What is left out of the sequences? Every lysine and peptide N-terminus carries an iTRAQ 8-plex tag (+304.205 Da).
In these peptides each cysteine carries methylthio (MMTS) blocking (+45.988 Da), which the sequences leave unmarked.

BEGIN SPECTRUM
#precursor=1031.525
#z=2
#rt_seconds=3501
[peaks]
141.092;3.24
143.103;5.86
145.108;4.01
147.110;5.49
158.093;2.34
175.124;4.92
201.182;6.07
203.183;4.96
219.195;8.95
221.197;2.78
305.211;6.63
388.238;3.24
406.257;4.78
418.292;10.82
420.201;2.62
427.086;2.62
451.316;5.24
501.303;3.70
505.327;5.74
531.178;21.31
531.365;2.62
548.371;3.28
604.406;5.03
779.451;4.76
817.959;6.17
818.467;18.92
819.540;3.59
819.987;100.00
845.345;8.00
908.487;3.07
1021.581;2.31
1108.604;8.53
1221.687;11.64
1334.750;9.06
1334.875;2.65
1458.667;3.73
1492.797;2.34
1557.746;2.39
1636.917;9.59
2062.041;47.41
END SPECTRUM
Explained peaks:
158.093 → y1-NH3
305.211 → cleaved tag
406.257 → b1
420.201 → y4
505.327 → b2
604.406 → b3
845.345 → y7
1458.667 → y13
1557.746 → y14
2062.041 → p
Likeliest peptide: TVVGQITVDMMYGGMR
Confidence: probable
Other candidates: none found
Molecular formula: C81[13C]7H148N23[15N]O26S3
Intensity explained: 24%
Backbone bonds with an ion: 5 of 15
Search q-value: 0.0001

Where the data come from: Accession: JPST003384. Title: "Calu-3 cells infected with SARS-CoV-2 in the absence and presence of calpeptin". The analysed material came from Homo sapiens. Experimental condition: strain: Calu-3; material: cells. The peptides result from digestion with trypsin. Instrument = TripleTOF 5600.